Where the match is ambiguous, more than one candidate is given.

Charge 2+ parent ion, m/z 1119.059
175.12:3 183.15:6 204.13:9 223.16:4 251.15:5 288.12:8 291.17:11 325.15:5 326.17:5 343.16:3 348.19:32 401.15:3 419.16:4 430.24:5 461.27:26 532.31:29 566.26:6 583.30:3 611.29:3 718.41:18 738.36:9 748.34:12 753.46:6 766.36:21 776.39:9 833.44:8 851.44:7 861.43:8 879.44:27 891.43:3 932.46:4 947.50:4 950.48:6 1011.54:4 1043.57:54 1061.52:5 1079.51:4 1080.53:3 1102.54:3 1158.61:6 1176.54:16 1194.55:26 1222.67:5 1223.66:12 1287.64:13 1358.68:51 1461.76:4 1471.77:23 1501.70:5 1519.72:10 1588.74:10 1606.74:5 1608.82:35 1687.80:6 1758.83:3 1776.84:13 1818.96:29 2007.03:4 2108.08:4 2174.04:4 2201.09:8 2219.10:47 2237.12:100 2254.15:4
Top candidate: ETGMPIHIAEDPLDSVALGSGK
Match confidence: high
Close rivals: nothing close
Matched intensity: 82%
Organism: Streptomyces rimosus
Precursor neutral mass: 2236.103 Da
Residues the ladder does not order: P5-I6, P12-L13, G21-K22
Annotation: y2 = 204.13; internal IH-CO = 223.16; internal IH = 251.15; b3 = 288.12; y3 = 291.17; internal DPL = 326.17; y4 = 348.19; b4-H2O = 401.15; b4 = 419.16; y5 = 461.27; y6 = 532.31; b6-H2O = 611.29; y8 = 718.41; a7 = 738.36; b7-H2O = 748.34; b7 = 766.36; y9 = 833.44; a8 = 851.44; b8-H2O = 861.43; b8 = 879.44; b9-H2O = 932.46; b9 = 950.48; y11 = 1043.57; b10-H2O = 1061.52; b10 = 1079.51; y12 = 1158.61; b11-H2O = 1176.54; b11 = 1194.55; y13 = 1287.64; y14 = 1358.68; y15 = 1471.77; b14-H2O = 1501.70; b14 = 1519.72; b15-H2O = 1588.74; b15 = 1606.74; y16 = 1608.82; b16-H2O = 1687.80; b17-H2O = 1758.83; b17 = 1776.84; y18 = 1818.96; y20 = 2007.03; y21 = 2108.08; precursor = 2237.12

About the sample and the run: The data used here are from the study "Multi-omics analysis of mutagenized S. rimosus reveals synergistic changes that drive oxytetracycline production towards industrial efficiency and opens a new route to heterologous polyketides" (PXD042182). Sample organism: Streptomyces rimosus subsp. rimosus. Recorded for this sample: material: cells. Digestion: trypsin. MS/MS acquired on Q Exactive HF. The peak lists were processed by MaxQuant, which moves fragments of known charge to their 1+ m/z.